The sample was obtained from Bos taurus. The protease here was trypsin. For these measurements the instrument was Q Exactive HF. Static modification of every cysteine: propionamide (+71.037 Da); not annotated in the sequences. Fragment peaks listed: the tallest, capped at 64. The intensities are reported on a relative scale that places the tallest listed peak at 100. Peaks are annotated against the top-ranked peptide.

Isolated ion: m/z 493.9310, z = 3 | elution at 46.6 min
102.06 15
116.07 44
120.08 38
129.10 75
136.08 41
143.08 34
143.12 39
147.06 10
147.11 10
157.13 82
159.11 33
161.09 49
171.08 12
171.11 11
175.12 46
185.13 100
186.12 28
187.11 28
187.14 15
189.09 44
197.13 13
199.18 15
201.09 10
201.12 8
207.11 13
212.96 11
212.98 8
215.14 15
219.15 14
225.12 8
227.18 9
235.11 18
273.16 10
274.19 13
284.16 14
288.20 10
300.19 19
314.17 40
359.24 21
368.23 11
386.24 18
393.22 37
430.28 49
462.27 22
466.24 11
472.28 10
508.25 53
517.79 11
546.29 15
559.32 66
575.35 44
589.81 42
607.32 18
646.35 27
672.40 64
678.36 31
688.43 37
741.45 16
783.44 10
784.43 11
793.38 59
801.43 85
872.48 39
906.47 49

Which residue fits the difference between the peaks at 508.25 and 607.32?
Spacing 99.07 -> valine (V), residue mass 99.07.

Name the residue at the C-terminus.
Arginine (R)

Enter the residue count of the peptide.
Its length is 14 residues.

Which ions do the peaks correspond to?
175.12 (y1), 393.22 (y3), 508.25 (y4), 607.32 (y5), 678.36 (y6), 793.38 (y7), 906.47 (y8), 517.79 (y9++), 546.29 (y10++), 589.81 (y11++), 646.35 (y12++), 189.09 (b2), 171.08 (b2-H2O), 284.16 (b3-H2O), 161.09 (a2), 273.16 (internal-SGK), 120.08 (F immonium)

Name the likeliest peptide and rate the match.
STLSGKLDAVDFAR
ID confidence: very strong, 99%
Close rivals: none in contention
Probably co-isolated: LAELEAALR [z=2] - 185.13 (b2), 288.20 (y2), 314.17 (b3), 359.24 (y3), 430.28 (y4), 559.32 (y5), 672.40 (y6), 872.48 (y8)